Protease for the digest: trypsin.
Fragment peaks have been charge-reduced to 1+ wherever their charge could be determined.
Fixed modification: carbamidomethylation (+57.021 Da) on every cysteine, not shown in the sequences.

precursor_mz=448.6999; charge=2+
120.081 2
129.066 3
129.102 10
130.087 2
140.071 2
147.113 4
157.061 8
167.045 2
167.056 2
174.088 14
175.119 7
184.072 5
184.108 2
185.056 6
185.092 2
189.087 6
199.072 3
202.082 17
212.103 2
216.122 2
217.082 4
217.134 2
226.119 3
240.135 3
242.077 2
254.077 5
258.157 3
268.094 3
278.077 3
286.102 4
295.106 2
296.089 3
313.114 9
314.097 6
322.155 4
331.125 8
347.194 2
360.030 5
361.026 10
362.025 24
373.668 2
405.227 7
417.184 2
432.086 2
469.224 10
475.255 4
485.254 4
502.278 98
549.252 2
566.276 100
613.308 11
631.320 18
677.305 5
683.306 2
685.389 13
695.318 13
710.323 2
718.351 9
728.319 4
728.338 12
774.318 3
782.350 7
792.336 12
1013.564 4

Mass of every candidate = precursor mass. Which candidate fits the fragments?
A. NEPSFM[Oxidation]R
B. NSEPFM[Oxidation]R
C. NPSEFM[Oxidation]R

NSEPFM[Oxidation]R (B).

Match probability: 99%
Ion assignments: 120.081 = imm F | 174.088 = a2 | 175.119 = y1 | 184.072 = b2-H2O | 185.056 = b2-NH3 | 202.082 = b2 | 258.157 = y2-CH4SO | 313.114 = b3-H2O | 314.097 = b3-NH3 | 322.155 = y2 | 331.125 = b3 | 405.227 = y3-CH4SO | 469.224 = y3 | 502.278 = y4-CH4SO | 549.252 = y4-NH3 | 566.276 = y4 | 631.320 = y5-CH4SO | 677.305 = y5-H2O | 695.318 = y5 | 718.351 = y6-CH4SO | 782.350 = y6